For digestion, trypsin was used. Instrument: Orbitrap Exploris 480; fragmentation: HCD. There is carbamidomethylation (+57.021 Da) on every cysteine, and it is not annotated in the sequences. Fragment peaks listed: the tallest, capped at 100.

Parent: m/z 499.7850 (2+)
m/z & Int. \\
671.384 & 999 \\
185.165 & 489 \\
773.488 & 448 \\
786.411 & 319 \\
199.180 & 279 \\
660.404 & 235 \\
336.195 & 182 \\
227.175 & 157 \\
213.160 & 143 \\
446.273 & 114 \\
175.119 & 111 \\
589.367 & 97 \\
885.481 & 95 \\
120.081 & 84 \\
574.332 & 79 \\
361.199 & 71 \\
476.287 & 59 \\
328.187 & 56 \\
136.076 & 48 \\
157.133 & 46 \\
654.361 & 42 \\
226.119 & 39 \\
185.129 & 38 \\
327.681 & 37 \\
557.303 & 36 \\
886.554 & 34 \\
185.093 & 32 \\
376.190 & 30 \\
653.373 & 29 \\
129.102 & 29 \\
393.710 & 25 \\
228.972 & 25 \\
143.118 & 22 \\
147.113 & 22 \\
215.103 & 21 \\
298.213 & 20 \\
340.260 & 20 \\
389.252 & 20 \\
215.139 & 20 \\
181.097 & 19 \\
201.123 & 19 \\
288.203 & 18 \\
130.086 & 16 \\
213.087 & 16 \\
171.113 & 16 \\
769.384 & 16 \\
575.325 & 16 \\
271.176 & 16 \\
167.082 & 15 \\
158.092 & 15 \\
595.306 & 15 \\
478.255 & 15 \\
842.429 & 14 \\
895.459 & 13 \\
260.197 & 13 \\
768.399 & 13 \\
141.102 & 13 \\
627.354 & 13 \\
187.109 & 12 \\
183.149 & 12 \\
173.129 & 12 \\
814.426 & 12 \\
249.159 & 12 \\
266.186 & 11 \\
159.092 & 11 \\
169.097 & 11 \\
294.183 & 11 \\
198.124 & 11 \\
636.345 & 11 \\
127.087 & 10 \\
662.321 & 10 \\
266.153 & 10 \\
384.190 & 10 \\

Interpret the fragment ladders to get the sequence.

Converting the precursor at m/z 499.7850 (2+) to neutral mass gives 997.555 Da.

y-ion series, C-terminus onward, starting at 19.018 (water plus a proton):
y1 175.119: +156.101 = R
y2 288.203: +113.084 = L/I
y3 389.252: +101.049 = T
y4 446.273: +57.021 = G
y5 574.332: +128.059 = Q
y6 671.384: +97.052 = P
y7 786.411: +115.027 = D
y8 885.481: +99.070 = V
Difference between MH+ and the last y ion: 113.08 = L/I

Series: b; read from: N-terminus; start: a proton (1.007):
b2 213.160: +212.153 = perhaps L/I + V (order unknown)
b3 328.187: +115.027 = D

This spectrum was matched to IVDPQGTIR, which has a computed mass of 997.556 Da. The mass differences alone cannot distinguish L from I.

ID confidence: 99%
Ions assigned: 175.119 (y1), 288.203 (y2), 389.252 (y3), 446.273 (y4), 574.332 (y5), 671.384 (y6), 336.195 (y6 2+), 786.411 (y7), 393.710 (y7 2+), 885.481 (y8), 213.160 (b2), 328.187 (b3), 158.092 (y1-NH3), 271.176 (y2-NH3), 557.303 (y5-NH3), 653.373 (y6-H2O), 654.361 (y6-NH3), 327.681 (y6-NH3 2+), 768.399 (y7-H2O), 769.384 (y7-NH3), 185.165 (a2), 185.093 (internal DP-CO), 187.109 (internal VD-CO), 198.124 (internal PQ-CO), 213.087 (internal DP), 215.103 (internal VD), 215.139 (internal TI), 226.119 (internal PQ), 384.190 (internal PQGT)